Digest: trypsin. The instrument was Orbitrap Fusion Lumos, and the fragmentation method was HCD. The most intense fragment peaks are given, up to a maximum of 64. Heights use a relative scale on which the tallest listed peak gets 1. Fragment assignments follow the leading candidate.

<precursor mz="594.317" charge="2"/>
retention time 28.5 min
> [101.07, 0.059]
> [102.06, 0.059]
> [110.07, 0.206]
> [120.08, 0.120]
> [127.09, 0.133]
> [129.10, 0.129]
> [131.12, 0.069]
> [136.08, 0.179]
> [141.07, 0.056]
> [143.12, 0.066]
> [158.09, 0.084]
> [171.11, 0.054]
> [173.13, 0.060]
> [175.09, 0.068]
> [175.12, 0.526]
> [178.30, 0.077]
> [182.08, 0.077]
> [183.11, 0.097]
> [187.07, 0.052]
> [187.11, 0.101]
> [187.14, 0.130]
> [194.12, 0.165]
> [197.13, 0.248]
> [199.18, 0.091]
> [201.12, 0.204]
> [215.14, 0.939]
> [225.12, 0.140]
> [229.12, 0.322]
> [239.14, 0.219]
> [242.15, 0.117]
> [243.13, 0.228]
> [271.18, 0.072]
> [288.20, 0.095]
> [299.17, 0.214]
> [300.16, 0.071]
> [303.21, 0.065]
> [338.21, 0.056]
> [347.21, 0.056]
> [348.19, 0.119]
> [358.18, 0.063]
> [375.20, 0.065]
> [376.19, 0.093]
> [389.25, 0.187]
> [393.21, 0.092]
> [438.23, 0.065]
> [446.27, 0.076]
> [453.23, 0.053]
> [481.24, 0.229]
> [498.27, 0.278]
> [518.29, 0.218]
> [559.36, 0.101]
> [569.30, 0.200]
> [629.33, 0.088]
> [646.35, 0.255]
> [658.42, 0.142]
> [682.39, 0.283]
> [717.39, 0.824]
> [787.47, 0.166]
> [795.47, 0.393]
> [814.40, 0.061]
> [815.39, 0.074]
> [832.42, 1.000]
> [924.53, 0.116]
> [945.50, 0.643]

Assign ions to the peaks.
[(175.12, "y1"), (288.20, "y2"), (389.25, "y3"), (518.29, "y4"), (646.35, "y5"), (717.39, "y6"), (832.42, "y7"), (945.50, "y8"), (243.13, "b2"), (158.09, "y1-NH3"), (271.18, "y2-NH3"), (629.33, "y5-NH3"), (814.40, "y7-H2O"), (815.39, "y7-NH3"), (225.12, "b2-H2O"), (338.21, "b3-H2O"), (453.23, "b4-H2O"), (102.06, "a1"), (215.14, "a2"), (187.07, "int. DA"), (201.12, "int. LD-CO"), (229.12, "int. LD"), (300.16, "int. LDA"), (101.07, "Q immonium")]

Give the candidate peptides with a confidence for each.
ELLDAQETIR
Estimated confidence: confident
Other contenders: n/a

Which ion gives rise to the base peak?
m/z 832.42 is identified as y7, representing the last 7 residues (DAQETIR), charge 1+.

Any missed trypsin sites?
Missed sites: 0.